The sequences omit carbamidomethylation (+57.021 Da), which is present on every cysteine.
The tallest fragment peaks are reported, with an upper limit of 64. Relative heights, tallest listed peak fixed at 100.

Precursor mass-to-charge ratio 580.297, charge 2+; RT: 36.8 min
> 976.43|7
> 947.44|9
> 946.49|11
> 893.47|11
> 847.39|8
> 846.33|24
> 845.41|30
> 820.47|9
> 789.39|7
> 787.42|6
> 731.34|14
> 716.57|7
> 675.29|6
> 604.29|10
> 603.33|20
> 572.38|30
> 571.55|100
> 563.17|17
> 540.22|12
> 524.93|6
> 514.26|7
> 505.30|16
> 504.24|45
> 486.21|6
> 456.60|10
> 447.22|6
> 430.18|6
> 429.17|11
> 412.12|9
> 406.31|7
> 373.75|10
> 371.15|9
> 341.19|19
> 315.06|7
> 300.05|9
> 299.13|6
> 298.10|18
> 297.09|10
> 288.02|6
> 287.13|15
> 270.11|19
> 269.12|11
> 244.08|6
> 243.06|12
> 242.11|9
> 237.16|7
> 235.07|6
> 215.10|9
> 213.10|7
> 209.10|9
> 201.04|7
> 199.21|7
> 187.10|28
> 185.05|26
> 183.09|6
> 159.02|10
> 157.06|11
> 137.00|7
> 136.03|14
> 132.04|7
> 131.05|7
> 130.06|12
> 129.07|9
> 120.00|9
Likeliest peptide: QWNQVYGVR(+10) (prob. 99%)
PTMs: a heavy SILAC label on R9 | Calculated monoisotopic mass: 1158.5810 Da | Cleavages seen: 6 of 8 | From protein: Alpha-1,2-mannosyltransferase ALG9 (ALG9, P53868) | Precursor neutral mass: 1158.579 Da
Fragment ions:
immonium Y	136.03
immonium W	159.02
y1	185.05
a2	287.13
b2-H2O	297.09
b2-NH3	298.10
b2	315.06
y3	341.19
b3-NH3	412.12
b3	429.17
y4-H2O	486.21
y4	504.24
y4 M+1	505.30
b4-NH3	540.22
precursor-H2O²⁺	571.55
y5	603.33
y5 M+1	604.29
y6	731.34
y7	845.41

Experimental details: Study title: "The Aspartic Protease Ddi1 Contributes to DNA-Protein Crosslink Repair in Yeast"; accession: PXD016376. Biological source: Saccharomyces cerevisiae. The study asks whether the conserved aspartic protease Ddi1 helps repair DNA-protein crosslinks in budding yeast. Chromatin from yeast lacking WSS1 and DDI1, complemented with either wild-type DDI1 or the protease-dead ddi1-D220A and treated with hydroxyurea, was compared by SILAC proteomics. Experimental condition: material: chromatin fraction. Proteins were digested with trypsin. The peptide ions were fragmented by HCD; the mass spectrometer was Orbitrap Fusion. Expect fragment mass errors of up to 0.5 m/z.